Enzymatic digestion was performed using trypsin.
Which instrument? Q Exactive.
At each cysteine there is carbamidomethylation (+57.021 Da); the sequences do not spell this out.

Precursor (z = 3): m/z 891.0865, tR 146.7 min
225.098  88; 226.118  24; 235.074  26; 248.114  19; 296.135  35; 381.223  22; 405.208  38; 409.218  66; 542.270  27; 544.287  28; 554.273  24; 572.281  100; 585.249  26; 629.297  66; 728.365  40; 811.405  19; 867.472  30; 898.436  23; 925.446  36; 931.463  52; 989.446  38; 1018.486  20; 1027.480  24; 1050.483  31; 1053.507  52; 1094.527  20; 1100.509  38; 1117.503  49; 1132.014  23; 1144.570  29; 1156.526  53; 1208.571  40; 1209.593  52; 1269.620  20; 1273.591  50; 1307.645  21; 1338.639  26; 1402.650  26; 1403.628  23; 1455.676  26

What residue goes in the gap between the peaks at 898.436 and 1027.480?
Gap of 129.044 observed, consistent with residue mass 129.043 for glutamate (E).

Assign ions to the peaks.
b2 at 225.10; b3 at 296.14; a4 at 381.22; y3 at 405.21; b4 at 409.22; y4 at 542.27; a5 at 544.29; b5-H2O at 554.27; b5 at 572.28; int. PTQEE at 585.25; y5 at 629.30; y6 at 728.37; y7-CH4SO at 811.41; b8 at 898.44; y8-CH4SO at 925.45; y8 at 989.45; y18-CH4SO²⁺ at 1018.49; b9 at 1027.48; y18²⁺ at 1050.48; y9-CH4SO at 1053.51; y9 at 1117.50; y19²⁺ at 1132.01; b10 at 1156.53; y11-CH4SO at 1209.59; b11 at 1269.62; y11 at 1273.59; y12-CH4SO at 1338.64; b13 at 1455.68

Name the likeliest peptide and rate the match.
HSAIYPTQEELEGVQNM(ox)VSHTER [near certain]